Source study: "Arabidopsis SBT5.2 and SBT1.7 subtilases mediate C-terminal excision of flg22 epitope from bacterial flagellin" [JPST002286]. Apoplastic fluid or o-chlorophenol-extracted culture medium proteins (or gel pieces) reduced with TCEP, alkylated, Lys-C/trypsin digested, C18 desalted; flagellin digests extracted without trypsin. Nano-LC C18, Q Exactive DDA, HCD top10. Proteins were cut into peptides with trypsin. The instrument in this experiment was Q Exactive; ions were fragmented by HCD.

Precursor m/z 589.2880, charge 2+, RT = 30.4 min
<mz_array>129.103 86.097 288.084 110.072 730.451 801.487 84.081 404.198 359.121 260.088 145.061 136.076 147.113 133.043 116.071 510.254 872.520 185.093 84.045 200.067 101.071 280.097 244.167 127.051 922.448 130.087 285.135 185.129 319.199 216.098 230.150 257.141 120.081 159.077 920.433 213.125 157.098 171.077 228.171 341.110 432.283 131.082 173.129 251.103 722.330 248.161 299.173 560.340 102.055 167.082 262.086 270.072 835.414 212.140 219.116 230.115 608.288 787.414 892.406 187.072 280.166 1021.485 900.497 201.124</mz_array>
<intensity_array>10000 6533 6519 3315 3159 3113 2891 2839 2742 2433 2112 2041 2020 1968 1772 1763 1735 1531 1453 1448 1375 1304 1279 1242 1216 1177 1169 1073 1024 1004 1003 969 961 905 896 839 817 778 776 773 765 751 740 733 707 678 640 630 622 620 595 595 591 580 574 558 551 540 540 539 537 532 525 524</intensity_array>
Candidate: ASPSINGFPC(+57.02)K - secure, 99%
PTMs: carbamidomethylation on C10 | Cleavages seen: 7 of 10 | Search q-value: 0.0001 | Residues the ladder does not order: A1-S2, G7-F8, P9-C10
Matched peaks:
m/z 129.10: y1-18
m/z 86.10: imm(L/I)
m/z 84.08: imm(K-17)
m/z 404.20: y3
m/z 147.11: y1
m/z 133.04: imm(C(cam))
m/z 510.25: y9^2+
m/z 922.45: y8
m/z 130.09: y1-17
m/z 120.08: imm(F)
m/z 159.08: b2
m/z 131.08: a2
m/z 722.33: y6
m/z 835.41: y7
m/z 608.29: y5